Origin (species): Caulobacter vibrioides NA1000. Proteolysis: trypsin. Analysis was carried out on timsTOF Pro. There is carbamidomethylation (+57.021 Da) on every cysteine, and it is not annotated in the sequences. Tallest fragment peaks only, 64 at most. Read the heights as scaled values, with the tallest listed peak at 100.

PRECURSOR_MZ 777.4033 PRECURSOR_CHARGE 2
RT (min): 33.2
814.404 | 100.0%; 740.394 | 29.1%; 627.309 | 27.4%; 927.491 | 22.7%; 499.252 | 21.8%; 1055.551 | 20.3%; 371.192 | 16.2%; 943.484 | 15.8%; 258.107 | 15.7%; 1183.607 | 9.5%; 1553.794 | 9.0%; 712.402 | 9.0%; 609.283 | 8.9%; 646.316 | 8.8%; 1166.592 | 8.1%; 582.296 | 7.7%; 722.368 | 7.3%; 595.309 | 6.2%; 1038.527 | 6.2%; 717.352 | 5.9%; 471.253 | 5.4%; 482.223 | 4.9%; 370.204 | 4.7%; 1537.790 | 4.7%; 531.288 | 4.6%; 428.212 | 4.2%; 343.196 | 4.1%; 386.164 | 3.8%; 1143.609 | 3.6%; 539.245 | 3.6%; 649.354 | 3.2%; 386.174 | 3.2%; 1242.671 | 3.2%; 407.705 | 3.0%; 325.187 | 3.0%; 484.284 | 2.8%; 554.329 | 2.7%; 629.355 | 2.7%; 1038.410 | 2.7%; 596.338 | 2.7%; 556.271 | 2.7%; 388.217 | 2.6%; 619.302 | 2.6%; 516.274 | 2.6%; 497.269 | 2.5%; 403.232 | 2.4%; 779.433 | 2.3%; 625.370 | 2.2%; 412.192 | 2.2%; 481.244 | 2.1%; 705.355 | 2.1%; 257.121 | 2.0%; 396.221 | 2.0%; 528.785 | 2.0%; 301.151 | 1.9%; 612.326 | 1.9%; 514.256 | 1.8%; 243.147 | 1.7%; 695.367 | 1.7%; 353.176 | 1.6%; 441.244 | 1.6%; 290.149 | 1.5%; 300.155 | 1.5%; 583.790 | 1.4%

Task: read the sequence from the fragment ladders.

The neutral mass is 1552.792 Da for the 2+ precursor at m/z 777.4033.

y series (read from the C-terminus; start 19.018, water plus a proton):
y2 290.149: +271.131 = a gap (could be D + R, in either order)
y3 403.232: +113.083 = L/I
y4 531.288: +128.056 = Q
y5 646.316: +115.028 = D
y6 717.352: +71.036 = A
y7 814.404: +97.052 = P
y8 927.491: +113.087 = L/I
y9 1055.551: +128.060 = Q
y10 1183.607: +128.056 = Q
Remaining mass between the last y ion and MH+: 370.19 = a gap, left open

b series, read from the N-terminus, beginning at a proton (1.007):
b? 258.107: +257.100 = a gap (could be A + W, or C(+57.02) + P, or E + Q, in either order)
b? 371.192: +113.085 = L/I
b? 499.252: +128.060 = Q
b? 627.309: +128.057 = Q
b? 740.394: +113.085 = L/I

Combined: {257.100}LQQLPADQL{271.131}. These steps give only the mass of each gap. Any L could be I.

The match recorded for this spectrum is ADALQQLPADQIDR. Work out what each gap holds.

257.100 = ADA (calculated 257.101)
271.131 = DR (calculated 271.128)
The peptide's calculated mass is 1552.785 Da.

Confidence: 0.99
Peak identities: y_7 814.404, b_7 740.394, b_6 627.309, y_8 927.491, b_5 499.252, y_9 1055.551, b_4 371.192, b_3 258.107, y_10 1183.607, parent 1553.794, a_7 712.402, y_5 646.316, y_10-NH3 1166.592, y_9-NH3 1038.527, y_6 717.352, a_5 471.253, b_5-NH3 482.223, y_4 531.288, int(DALQ) 428.212, a_4 343.196, y_7^2 407.705, y_3 403.232, b_5-H2O 481.244, y_4-NH3 514.256, int(ALQQ) 441.244, y_2 290.149, int(DAL) 300.155, y_10-NH3^2 583.790